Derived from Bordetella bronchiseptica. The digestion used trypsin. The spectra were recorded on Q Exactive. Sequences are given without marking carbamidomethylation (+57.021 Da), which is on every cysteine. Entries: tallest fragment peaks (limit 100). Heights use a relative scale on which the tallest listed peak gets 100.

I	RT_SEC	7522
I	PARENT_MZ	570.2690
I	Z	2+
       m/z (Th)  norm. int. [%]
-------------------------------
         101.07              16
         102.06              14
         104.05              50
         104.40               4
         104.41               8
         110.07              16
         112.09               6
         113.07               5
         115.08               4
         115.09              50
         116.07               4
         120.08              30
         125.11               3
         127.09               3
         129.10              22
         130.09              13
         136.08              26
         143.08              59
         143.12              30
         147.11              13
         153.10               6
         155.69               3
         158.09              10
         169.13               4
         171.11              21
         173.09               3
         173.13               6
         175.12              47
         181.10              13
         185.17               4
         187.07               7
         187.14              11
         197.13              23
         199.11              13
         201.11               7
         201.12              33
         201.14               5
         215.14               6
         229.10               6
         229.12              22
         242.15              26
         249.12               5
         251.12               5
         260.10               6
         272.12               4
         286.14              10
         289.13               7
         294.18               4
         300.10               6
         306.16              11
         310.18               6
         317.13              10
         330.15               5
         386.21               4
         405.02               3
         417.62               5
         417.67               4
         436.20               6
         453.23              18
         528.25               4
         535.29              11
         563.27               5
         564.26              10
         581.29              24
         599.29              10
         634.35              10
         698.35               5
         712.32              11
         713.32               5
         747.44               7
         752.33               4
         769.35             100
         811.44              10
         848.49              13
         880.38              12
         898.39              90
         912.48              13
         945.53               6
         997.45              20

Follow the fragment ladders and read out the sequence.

Precursor m/z = 570.2690, charge = 2+, neutral mass = 1138.523 Da.

y ladder as read from the C-terminus, with water plus a proton (19.018) as the base:
y1 175.12: +156.10 = R
y2 306.16: +131.04 = M
y3 453.23: +147.07 = F
y4 581.29: +128.06 = Q
y5 712.32: +131.03 = M
y6 769.35: +57.03 = G
y7 898.39: +129.04 = E
y8 997.45: +99.06 = V
From: last y ion; to: whole peptide (MH+); difference: 142.08 = possibly A + A

b series, N-terminal residue first, counted from a proton (1.007):
b2 143.08: +142.07 = possibly A + A
b3 242.15: +99.07 = V

From these steps alone: [gap 142.07]VEGMQFMR.

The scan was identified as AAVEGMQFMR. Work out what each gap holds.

142.07 Da is AA, whose residues add up to 142.074.
Calculated mass 1138.526 Da; observed 1138.523 Da.

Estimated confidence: 0.99
Matched peaks: 101.07: imm. Q; 102.06: imm. E; 104.05: imm. M; 112.09: imm. R-NH3; 115.09: a2+; 120.08: imm. F; 143.08: b2+; 143.12: internal AV-CO; 158.09: y1-NH3+; 171.11: internal AV; 175.12: y1+; 187.07: internal EG; 201.12: internal VE-CO; 229.12: internal VE; 242.15: b3+; 260.10: internal MQ; 286.14: internal VEG; 289.13: y2-NH3+; 306.16: y2+; 317.13: internal GMQ; 436.20: y3-NH3+; 453.23: y3+; 563.27: y4-H2O+; 564.26: y4-NH3+; 581.29: y4+; 712.32: y5+; 752.33: y6-NH3+; 769.35: y6+; 880.38: y7-H2O+; 898.39: y7+; 997.45: y8+
Looks chimeric with: MPTLVAM(ox)AYK/2 at m/z 570.79, with 147.11: y1+; 229.10: b2+; 310.18: y2+; 330.15: b3+; 528.25: y4+; 599.29: y5+; 698.35: y6+; 811.44: y7+; 912.48: y8+